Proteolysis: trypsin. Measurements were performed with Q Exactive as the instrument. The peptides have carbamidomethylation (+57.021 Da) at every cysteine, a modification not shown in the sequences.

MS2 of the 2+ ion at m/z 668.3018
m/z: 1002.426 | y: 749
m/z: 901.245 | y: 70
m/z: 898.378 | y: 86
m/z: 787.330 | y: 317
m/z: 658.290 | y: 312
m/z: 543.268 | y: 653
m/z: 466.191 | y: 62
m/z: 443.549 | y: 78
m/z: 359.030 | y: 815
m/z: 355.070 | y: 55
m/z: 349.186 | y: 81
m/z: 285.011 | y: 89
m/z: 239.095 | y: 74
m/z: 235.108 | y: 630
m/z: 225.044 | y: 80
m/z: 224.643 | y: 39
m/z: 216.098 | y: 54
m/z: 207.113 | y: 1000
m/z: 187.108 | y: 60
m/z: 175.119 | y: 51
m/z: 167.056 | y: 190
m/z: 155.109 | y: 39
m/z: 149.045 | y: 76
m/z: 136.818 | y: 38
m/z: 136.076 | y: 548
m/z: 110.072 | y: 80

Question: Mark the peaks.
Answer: 175.119 [y1]; 349.186 [y3]; 543.268 [y5]; 658.290 [y6]; 787.330 [y7]; 1002.426 [y9]; 235.108 [b2]; 898.378 [y8-NH3]; 207.113 [a2]; 187.108 [int VS]; 216.098 [int SQ]; 110.072 [imm(H)]; 136.076 [imm(Y)]

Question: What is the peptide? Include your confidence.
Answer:
#1 AYVSQEN[Deamidated]GHSSR, probability 0.99

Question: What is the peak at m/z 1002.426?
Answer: m/z 1002.426 corresponds to y9, i.e. the last 9 residues (SQENGHSSR), charge 1+.

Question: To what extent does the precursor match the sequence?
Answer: Referenced to the computed m/z of 668.2998, the error is +2.9 ppm.

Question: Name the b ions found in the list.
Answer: b2.